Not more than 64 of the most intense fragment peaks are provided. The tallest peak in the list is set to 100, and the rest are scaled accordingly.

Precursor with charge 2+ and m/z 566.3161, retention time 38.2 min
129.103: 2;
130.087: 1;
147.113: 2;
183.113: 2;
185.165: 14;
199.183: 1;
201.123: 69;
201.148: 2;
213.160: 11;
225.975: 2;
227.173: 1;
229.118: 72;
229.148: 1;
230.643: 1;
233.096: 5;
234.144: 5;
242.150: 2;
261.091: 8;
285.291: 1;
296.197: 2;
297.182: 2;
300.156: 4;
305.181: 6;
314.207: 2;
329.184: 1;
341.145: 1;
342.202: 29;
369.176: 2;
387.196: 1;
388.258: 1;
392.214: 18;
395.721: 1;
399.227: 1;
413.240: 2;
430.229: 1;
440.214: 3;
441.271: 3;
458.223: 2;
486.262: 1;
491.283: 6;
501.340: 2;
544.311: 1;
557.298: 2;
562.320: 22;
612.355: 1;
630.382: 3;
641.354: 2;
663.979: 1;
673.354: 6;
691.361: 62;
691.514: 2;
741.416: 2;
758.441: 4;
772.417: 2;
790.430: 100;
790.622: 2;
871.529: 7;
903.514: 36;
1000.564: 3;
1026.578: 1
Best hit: DLIVEAVSASK [99%]
Mods: none
Calculated mass: 1130.6183 Da
Precursor mass error: -0.6 ppm
Share of listed intensity explained: 87%
Backbone bonds with an ion: 9 of 10
Order not fixed by the main ion series: D1-L2
Fragment assignments:
ion	m/z
y1-H2O	129.103
y1-NH3	130.087
y1	147.113
internal IV-CO	185.165
a2	201.123
internal IV	213.160
internal LI	227.173
b2	229.118
y2	234.144
internal VEA	300.156
y3	305.181
a3	314.207
internal AVSA	329.184
b3	342.202
y4	392.214
y8++	395.721
internal VEAV	399.227
internal IVEA	413.240
b4	441.271
y5	491.283
y6-H2O	544.311
y6	562.320
b6	641.354
y7-H2O	673.354
y7	691.361
y8-H2O	772.417
y8	790.430
y9	903.514

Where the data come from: The material is from Scophthalmus maximus. enzyme=trypsin. Run on Q Exactive HF, fragmented with HCD.